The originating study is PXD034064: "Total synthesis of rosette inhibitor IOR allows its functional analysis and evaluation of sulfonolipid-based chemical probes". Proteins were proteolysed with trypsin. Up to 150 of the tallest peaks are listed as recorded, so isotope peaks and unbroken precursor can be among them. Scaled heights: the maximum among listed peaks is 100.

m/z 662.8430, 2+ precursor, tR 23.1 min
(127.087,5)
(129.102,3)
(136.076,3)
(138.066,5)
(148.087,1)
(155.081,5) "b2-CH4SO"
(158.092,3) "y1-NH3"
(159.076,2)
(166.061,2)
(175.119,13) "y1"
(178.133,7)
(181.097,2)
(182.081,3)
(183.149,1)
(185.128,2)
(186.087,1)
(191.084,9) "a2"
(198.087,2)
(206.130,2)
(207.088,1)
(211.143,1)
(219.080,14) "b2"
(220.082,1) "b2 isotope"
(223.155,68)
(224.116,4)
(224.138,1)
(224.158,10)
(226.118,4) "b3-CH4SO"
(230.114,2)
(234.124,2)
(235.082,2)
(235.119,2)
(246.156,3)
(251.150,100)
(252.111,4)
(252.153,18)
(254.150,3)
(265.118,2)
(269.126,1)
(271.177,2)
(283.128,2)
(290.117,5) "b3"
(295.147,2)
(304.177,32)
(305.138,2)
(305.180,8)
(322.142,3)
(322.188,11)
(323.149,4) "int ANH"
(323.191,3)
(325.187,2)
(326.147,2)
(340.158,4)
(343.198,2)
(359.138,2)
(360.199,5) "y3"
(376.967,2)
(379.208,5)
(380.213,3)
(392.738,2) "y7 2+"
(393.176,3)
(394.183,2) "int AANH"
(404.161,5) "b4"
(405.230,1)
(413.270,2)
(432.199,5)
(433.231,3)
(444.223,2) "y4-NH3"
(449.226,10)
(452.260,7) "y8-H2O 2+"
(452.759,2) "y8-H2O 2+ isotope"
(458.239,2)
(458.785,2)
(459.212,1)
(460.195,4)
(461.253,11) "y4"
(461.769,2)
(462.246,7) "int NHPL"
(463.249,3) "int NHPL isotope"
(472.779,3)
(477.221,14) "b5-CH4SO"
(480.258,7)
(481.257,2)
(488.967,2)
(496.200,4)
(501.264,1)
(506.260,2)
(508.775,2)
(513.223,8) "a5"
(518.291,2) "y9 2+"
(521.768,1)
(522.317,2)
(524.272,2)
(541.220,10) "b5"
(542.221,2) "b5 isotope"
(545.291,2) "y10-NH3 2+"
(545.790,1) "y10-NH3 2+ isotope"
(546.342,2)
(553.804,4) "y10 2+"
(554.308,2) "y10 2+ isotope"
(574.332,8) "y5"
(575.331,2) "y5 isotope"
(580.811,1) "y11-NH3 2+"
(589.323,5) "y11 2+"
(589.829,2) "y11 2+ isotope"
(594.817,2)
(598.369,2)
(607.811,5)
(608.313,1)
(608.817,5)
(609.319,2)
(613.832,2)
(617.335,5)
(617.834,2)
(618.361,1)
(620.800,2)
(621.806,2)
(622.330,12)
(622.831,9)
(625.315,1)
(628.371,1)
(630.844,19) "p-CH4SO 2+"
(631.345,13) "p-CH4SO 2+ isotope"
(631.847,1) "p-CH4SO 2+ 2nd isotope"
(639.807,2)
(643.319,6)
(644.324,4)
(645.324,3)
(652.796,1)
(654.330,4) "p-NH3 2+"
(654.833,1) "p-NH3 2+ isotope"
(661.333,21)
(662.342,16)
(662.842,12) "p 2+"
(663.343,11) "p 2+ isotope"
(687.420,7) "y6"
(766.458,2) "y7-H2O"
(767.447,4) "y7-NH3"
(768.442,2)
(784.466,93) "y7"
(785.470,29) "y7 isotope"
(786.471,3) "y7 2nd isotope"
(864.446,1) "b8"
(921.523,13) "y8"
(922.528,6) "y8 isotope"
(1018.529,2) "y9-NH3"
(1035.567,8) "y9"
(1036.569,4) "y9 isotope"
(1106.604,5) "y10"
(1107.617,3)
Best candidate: M[Oxidation]AANHPLLTGQR
Confidence in the match: secure
Elemental formula: C55H93N19O17S; Precursor mass error: -0.2 ppm; Explained intensity: 43%